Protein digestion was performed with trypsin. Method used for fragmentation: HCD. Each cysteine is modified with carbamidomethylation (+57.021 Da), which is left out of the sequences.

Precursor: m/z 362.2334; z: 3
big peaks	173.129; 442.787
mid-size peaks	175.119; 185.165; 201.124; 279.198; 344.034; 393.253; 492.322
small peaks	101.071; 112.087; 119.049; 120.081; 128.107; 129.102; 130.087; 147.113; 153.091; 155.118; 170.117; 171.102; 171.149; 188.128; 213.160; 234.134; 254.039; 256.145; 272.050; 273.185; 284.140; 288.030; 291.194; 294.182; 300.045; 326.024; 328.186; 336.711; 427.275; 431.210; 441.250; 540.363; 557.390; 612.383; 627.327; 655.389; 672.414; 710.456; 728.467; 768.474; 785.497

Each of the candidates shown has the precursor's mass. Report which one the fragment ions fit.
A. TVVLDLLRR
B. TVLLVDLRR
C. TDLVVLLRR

TVVLDLLRR, candidate A. How many b and y ions match? 10 for A, 4 for B and 4 for C.

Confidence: 0.99
Peak assignments: 175.12 y1, 557.39 y4, 279.20 y4++, 672.41 y5, 336.71 y5++, 785.50 y6, 393.25 y6++, 442.79 y7++, 492.32 y8++, 201.12 b2, 427.28 y3-NH3, 540.36 y4-NH3, 655.39 y5-NH3, 768.47 y6-NH3, 173.13 a2, 185.17 int. VL-CO, 213.16 int. VL, 328.19 int. VLD, 112.09 R-NH3 immonium